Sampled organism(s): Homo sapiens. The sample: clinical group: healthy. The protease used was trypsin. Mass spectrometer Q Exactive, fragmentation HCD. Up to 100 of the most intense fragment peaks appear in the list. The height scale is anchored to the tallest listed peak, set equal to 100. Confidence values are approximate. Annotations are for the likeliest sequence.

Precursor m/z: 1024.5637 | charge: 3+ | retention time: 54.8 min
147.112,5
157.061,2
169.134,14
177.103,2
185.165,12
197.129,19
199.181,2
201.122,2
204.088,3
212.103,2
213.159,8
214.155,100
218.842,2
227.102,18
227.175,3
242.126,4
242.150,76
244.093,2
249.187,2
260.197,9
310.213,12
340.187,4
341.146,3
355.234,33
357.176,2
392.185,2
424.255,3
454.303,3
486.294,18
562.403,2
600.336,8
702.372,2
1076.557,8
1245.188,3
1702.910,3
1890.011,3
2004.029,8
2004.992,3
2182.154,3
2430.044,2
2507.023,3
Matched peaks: 214.155 is a2, 242.150 is b2, 355.234 is b3, 197.129 is int(PV), 227.102 is int(EP), 486.294 is y4, 169.134 is int(PV-CO), 185.165 is int(LV-CO), 310.213 is int(PVI), 260.197 is y2, 213.159 is int(LV), 600.336 is y5, 147.112 is y1, 340.187 is int(PEI), 454.303 is b4, 227.175 is int(LL), 424.255 is int(PVIN), 1702.910 is y14, 341.146 is int(ENP), 212.103 is int(NP), 357.176 is int(LEN), 244.093 is int(EN), 199.181 is int(LL-CO)
Top candidate: [Carbamidomethyl]-ALLVEPVINSYLLAERDLYLENPEIK
Match probability: 0.40
Measured neutral mass: 3070.669 Da